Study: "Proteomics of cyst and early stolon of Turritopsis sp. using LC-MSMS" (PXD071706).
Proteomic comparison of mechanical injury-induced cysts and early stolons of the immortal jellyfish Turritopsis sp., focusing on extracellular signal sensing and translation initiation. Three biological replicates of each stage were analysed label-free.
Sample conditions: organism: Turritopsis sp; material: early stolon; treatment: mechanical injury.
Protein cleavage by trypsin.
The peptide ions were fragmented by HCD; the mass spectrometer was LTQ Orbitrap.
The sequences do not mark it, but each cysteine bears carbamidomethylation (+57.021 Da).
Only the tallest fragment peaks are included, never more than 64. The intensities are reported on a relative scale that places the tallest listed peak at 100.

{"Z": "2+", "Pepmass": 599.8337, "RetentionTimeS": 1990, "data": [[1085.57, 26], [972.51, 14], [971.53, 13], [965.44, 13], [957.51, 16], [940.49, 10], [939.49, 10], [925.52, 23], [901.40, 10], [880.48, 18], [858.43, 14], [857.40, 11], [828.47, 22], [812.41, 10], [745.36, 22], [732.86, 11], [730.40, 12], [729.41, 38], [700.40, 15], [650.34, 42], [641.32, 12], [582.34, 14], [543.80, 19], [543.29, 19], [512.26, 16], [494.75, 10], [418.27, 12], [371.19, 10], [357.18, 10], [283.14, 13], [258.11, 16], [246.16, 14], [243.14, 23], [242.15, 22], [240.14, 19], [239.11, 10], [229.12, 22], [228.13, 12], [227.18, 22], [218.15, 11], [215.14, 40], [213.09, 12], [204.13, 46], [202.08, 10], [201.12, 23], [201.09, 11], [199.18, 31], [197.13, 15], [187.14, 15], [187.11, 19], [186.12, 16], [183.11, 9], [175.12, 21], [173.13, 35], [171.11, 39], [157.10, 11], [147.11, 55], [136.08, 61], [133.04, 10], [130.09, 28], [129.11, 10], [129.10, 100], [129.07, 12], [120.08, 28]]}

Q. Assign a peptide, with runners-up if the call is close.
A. IGAEVFHNLAK (prob. 99%)

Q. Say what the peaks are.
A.
| m/z | ion |
|---|---|
| 129.10 | y1-H2O |
| 147.11 | y1 |
| 171.11 | b2 |
| 729.41 | y6 |
| 130.09 | y1-NH3 |
| 120.08 | imm F |
| 1085.57 | y10 |
| 201.12 | y2-NH3 |
| 828.47 | y7 |
| 242.15 | b3 |
| 543.80 | y10^2+i |
| 543.29 | y10^2 |
| 957.51 | y8 |
| 258.11 | int GAE |
| 512.26 | int FHNL |
| 582.34 | y5 |
| 218.15 | y2 |
| 940.49 | y8-NH3 |
| 939.49 | y8-H2O |
| 357.18 | int GAEV |
| 371.19 | b4 |

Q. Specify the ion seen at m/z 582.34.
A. The identity of the m/z 582.34 peak is y5: the last 5 residues (HNLAK), charge 1+.